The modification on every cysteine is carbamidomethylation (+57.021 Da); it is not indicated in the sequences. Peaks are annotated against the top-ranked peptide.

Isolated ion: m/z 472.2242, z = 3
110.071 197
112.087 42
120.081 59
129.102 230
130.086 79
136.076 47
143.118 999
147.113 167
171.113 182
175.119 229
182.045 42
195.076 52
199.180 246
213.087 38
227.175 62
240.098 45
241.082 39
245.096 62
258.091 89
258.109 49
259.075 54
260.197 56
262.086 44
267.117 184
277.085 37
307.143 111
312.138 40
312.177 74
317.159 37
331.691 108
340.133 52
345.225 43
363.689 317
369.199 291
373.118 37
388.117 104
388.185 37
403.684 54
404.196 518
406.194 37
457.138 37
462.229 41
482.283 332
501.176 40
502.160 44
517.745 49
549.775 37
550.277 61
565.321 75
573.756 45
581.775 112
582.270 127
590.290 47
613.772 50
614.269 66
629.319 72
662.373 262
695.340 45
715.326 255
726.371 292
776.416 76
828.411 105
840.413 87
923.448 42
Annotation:
m/z 175.119: y1
m/z 312.177: y2
m/z 369.199: y3
m/z 482.283: y4
m/z 629.319: y5
m/z 726.371: y6
m/z 363.689: y6^2
m/z 840.413: y7
m/z 171.113: b2
m/z 565.321: y5-64
m/z 662.373: y6-64
m/z 331.691: y6-64^2
m/z 776.416: y7-64
m/z 923.448: y8-64
m/z 613.772: y10-18^2
m/z 614.269: y10-17^2
m/z 143.118: a2
m/z 240.098: int(QE-18)
m/z 245.096: int(PM(+15.99))
m/z 258.109: int(QE)
m/z 259.075: int(EM(+15.99)-18)
m/z 262.086: int(M(+15.99)N)
m/z 277.085: int(EM(+15.99))
m/z 110.071: immonium H
m/z 112.087: immonium R-17
Candidate sequences:
* GLQEM(+15.99)NPM(+15.99)LGHR (secure)
Modifications: oxidation on M5 and oxidation on M8 | Theoretical neutral mass: 1413.6493 Da | Matched intensity: 54% | Species: Dehalobacter restrictus | Precursor neutral mass: 1413.651 Da | Residues whose order the peaks leave open: G1-L2, Q3-M5

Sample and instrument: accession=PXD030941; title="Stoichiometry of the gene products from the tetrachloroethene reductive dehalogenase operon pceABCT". Sample organism: Dehalobacter restrictus. Peptides were generated by digestion with trypsin. Instrument: Orbitrap Exploris 480, HCD.